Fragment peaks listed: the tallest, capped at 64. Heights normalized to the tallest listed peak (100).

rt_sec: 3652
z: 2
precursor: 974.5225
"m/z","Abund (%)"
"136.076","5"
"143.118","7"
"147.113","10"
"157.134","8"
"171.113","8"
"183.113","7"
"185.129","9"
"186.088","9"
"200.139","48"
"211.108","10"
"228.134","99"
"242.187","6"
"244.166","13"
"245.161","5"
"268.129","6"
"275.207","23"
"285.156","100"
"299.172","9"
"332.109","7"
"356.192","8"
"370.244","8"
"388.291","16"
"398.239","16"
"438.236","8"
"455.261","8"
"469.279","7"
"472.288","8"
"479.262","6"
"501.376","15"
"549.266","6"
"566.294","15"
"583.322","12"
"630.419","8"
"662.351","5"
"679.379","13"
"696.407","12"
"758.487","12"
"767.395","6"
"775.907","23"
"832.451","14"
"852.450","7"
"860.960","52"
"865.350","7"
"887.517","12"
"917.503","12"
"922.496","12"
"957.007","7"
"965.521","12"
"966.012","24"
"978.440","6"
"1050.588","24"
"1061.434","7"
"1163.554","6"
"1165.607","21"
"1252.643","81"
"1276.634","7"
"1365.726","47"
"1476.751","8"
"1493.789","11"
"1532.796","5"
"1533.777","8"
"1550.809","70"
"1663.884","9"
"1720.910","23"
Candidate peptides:
1) NLGLGQLSDYEQELLKK	0.99
Precursor mass error: -0.4 ppm | Intensity explained: 87% | Source protein: Malate dehydrogenase, mitochondrial (PSYICH_LOCUS1346, A0A9P0CJV0) | Taxon: Psylliodes chrysocephalus | Precursor neutral mass: 1947.030 Da | Order not shown by the fragments: E11-Q12
Ions assigned: [(147.113, "y1"), (275.207, "y2"), (388.291, "y3"), (501.376, "y4"), (630.419, "y5"), (887.517, "y7"), (1050.588, "y8"), (1165.607, "y9"), (1252.643, "y10"), (1365.726, "y11"), (1493.789, "y12"), (1550.809, "y13"), (775.907, "y13++"), (1663.884, "y14"), (832.451, "y14++"), (1720.910, "y15"), (860.960, "y15++"), (917.503, "y16++"), (228.134, "b2"), (285.156, "b3"), (398.239, "b4"), (455.261, "b5"), (583.322, "b6"), (696.407, "b7"), (1476.751, "y12-NH3"), (1532.796, "y13-H2O"), (1533.777, "y13-NH3"), (767.395, "y13-NH3++"), (852.450, "y15-NH3++"), (211.108, "b2-NH3"), (268.129, "b3-NH3"), (438.236, "b5-NH3"), (566.294, "b6-NH3"), (679.379, "b7-NH3"), (200.139, "a2"), (370.244, "a4"), (965.521, "parent-H2O++"), (966.012, "parent-NH3++"), (143.118, "internal-LG-CO"), (171.113, "internal-LG"), (186.088, "internal-GQ"), (242.187, "internal-LK"), (299.172, "internal-LGQ"), (356.192, "internal-GLGQ"), (136.076, "imm Y")]

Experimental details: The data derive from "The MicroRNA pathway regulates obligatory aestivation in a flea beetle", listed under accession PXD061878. Organism(s): Psylliodes chrysocephalus. Conditions of this sample: material: whole body, adult females (pool of 4). enzyme=trypsin. For these measurements the instrument was Q Exactive and fragmentation was done by HCD.